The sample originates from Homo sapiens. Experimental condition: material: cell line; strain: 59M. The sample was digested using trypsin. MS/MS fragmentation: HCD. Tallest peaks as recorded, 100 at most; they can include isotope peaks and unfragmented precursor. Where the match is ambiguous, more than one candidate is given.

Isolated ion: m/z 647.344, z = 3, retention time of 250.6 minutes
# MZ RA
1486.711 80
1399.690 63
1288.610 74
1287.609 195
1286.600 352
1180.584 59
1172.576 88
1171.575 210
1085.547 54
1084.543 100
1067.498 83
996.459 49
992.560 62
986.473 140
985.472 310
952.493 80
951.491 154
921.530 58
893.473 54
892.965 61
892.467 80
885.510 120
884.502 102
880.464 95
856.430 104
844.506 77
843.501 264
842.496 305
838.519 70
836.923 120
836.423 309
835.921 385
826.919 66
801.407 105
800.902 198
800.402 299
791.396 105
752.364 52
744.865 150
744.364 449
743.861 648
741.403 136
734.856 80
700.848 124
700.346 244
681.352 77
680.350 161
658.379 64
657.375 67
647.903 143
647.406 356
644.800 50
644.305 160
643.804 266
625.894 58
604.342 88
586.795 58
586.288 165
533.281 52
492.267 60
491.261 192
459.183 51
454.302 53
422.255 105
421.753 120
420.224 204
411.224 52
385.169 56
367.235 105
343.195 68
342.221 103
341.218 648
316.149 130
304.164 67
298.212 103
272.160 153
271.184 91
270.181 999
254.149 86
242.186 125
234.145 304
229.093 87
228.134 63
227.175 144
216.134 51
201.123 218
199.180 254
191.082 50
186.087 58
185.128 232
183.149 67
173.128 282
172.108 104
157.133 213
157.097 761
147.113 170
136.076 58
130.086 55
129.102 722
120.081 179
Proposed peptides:
1. (+43.01)-LIALSIDSVEDHLAWSK (confidence 99%)
Modified residues: carbamylation on the N-terminus
Monoisotopic mass: 1939.0051 Da
Protein: Peroxiredoxin-6 (PRDX6, P30041)
Location: 68-84
Measured neutral mass: 1939.010 Da
Annotated peaks: 129.102 is a1, 130.086 is y1-17, 147.113 is y1, 157.097 is b1, 157.133 is internal-IA-28, 173.128 is internal-LS-28, 185.128 is internal-IA, 201.123 is internal-LS, 216.134 is y2-18, 234.145 is y2, 242.186 is a2, 254.149 is internal-ALS-18, 270.181 is b2, 271.184 is b2 M+1, 272.160 is internal-ALS, 298.212 is internal-IAL, 316.149 is internal-SID, 341.218 is b3, 342.221 is b3 M+1, 420.224 is y3, 454.302 is b4, 491.261 is y4, 492.267 is y4 M+1, 586.288 is y10^2, 586.795 is y10^2 M+1, 604.342 is y5, 643.804 is y11^2, 644.305 is y11^2 M+1, 700.346 is y12^2, 700.848 is y12^2 M+1, 734.856 is y13-18^2, 741.403 is y6, 743.861 is y13^2, 744.364 is y13^2 M+1, 744.865 is y13^2 M+2, 791.396 is y14-18^2, 800.402 is y14^2, 800.902 is y14^2 M+1, 801.407 is y14^2 M+2, 826.919 is y15-18^2, 835.921 is y15^2, 836.423 is y15^2 M+1, 836.923 is y15^2 M+2, 856.430 is y7, 892.467 is y16^2, 892.965 is y16^2 M+1, 893.473 is y16^2 M+2, 985.472 is y8, 986.473 is y8 M+1, 1084.543 is y9, 1085.547 is y9 M+1, 1171.575 is y10, 1172.576 is y10 M+1, 1286.600 is y11, 1287.609 is y11 M+1, 1288.610 is y11 M+2, 1399.690 is y12, 1486.711 is y13